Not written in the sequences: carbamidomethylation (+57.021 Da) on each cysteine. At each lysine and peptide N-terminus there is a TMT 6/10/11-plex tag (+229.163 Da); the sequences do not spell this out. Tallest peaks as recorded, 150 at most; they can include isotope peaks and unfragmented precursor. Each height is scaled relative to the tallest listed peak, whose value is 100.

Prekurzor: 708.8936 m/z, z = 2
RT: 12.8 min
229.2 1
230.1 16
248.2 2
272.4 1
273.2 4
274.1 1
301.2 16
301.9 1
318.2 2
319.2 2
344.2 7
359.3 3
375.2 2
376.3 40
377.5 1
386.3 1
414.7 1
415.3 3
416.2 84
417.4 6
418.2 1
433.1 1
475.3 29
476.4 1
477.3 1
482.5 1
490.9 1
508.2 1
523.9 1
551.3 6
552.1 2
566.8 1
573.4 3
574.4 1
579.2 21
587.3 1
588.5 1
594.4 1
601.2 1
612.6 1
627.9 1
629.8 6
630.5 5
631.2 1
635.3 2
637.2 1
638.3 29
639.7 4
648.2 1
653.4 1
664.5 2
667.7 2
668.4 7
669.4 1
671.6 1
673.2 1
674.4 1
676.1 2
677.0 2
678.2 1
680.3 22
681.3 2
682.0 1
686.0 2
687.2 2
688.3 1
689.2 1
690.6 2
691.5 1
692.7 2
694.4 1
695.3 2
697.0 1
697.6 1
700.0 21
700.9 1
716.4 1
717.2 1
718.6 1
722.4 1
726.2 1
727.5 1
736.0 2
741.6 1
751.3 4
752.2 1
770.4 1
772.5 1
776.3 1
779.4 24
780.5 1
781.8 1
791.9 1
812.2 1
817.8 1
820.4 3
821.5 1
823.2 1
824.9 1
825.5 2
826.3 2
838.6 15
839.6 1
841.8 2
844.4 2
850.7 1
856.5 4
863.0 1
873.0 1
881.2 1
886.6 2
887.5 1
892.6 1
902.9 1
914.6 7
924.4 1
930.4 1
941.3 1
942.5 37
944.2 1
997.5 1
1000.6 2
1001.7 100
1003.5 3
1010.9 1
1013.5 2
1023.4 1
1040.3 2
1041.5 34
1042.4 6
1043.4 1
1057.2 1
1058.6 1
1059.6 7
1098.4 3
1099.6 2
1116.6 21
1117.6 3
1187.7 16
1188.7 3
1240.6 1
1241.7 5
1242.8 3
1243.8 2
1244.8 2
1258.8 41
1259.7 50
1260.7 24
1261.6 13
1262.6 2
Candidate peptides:
1. ADYEAYVK | almost certain
Formula: C60[13C]8H103N11[15N]2O19 | Theoretical neutral mass: 1415.7702 Da | Explained intensity: 60% | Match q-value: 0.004 | Protein match: Glycogen phosphorylase, liver form (PYGL, P06737) | Position in protein: 776-783 | Taxon: Homo sapiens | Observed mass: 1415.773 Da
Fragment ions:
a(1): 273.2
b(1): 301.2
y(1)-NH3: 359.3
y(1): 376.3
y(1) iso1: 377.5
b(2): 416.2
b(2) iso1: 417.4
y(2): 475.3
y(2) iso1: 476.4
a(3): 551.3
b(3): 579.2
y(3): 638.3
a(4): 680.3
precursor-H2O^2: 700.0
a(5): 751.3
b(5): 779.4
b(5) iso1: 780.5
y(5): 838.6
y(5) iso1: 839.6
b(6): 942.5
y(6): 1001.7
a(7): 1013.5
b(7): 1041.5
b(7) iso1: 1042.4
y(7): 1116.6
y(7) iso1: 1117.6

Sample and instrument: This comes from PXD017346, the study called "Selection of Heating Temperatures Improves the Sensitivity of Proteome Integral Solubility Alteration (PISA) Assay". Species sampled: Homo sapiens. Sample conditions: material: cell line lysate. Protein digestion was performed with trypsin. Instrument: Orbitrap Fusion, CID. Low-resolution MS/MS; allow 0.5 m/z on fragment masses.